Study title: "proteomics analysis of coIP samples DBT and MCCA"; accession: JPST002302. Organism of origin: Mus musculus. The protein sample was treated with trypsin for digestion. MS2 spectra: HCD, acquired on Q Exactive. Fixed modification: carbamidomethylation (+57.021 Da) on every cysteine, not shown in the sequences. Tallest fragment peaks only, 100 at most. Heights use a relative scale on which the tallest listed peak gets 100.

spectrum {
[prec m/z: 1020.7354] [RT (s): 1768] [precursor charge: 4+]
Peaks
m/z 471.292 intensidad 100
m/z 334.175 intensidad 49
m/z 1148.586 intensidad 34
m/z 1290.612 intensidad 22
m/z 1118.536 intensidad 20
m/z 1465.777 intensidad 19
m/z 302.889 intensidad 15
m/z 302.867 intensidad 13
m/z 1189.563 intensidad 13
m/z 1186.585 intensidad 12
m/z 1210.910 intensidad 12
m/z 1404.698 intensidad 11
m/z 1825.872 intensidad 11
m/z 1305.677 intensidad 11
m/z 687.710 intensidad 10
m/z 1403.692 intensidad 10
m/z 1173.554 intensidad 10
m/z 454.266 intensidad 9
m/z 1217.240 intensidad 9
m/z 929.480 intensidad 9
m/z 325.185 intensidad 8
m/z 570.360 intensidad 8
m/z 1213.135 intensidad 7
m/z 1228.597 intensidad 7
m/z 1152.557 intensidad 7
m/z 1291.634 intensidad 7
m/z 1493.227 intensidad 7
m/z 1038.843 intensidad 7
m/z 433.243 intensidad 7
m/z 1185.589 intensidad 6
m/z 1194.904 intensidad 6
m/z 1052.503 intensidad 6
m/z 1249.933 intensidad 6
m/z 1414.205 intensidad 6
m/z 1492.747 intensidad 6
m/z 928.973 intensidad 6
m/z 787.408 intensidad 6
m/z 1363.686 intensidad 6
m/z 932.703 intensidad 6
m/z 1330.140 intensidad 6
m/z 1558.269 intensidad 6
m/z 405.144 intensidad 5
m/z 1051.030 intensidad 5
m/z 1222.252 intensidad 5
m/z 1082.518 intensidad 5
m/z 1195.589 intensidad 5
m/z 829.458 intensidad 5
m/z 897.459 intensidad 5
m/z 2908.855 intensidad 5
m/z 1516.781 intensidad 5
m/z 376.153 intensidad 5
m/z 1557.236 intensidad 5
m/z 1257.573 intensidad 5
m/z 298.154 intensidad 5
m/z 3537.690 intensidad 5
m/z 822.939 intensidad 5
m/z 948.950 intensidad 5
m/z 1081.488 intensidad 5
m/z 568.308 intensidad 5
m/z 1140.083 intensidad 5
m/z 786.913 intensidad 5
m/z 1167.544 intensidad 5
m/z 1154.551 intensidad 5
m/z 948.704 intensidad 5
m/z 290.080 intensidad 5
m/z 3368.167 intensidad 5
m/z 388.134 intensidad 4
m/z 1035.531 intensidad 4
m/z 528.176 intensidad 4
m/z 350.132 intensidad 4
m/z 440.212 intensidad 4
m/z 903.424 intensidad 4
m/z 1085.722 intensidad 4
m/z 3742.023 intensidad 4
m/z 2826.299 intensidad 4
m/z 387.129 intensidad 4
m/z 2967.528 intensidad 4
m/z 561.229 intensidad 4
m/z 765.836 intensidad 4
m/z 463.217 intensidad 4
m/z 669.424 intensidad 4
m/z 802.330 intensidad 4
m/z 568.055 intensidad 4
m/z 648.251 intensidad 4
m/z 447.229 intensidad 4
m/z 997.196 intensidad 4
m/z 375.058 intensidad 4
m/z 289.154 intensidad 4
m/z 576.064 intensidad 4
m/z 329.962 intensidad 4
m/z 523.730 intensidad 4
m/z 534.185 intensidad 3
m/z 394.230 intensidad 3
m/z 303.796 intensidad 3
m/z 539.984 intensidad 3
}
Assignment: GYIVEM(+15.99)QEEGTTDWKPVN(+0.98)EPDKLLTACECVVPNLK [0.35]; or GYIVEM(+15.99)Q(+0.98)EEGTTDWKPVNEPDKLLTACECVVPNLK [0.20]; or GYIVEM(+15.99)QEEGTTDWKPVNEPDKLLTACECVVPNLK isolated at M+1 [0.10]
Observed mass: 4078.912 Da
Assignments under the best match:
mz,ion
290.08,internal CE
325.19,internal PNL
334.18,b3
376.15,internal VEM(+15.99)
405.14,internal EM(+15.99)Q
433.24,b4
454.27,y4-NH3
471.29,y4
534.19,internal EM(+15.99)QE
570.36,y5
669.42,y6
822.94,y14(2+)
829.46,y7
928.97,y16(2+)
929.48,y16(2+)+i
1038.84,y27(3+)
1051.03,y18(2+)
1118.54,y9
1140.08,y20-H2O(2+)
1173.55,y30(3+)
1189.56,y10
1213.14,y21(2+)
1290.61,y11
1330.14,b23-H2O(2+)
1363.69,y23(2+)
1403.69,y12
1404.70,y12+i
1414.21,y24(2+)
1493.23,y26(2+)
1516.78,y13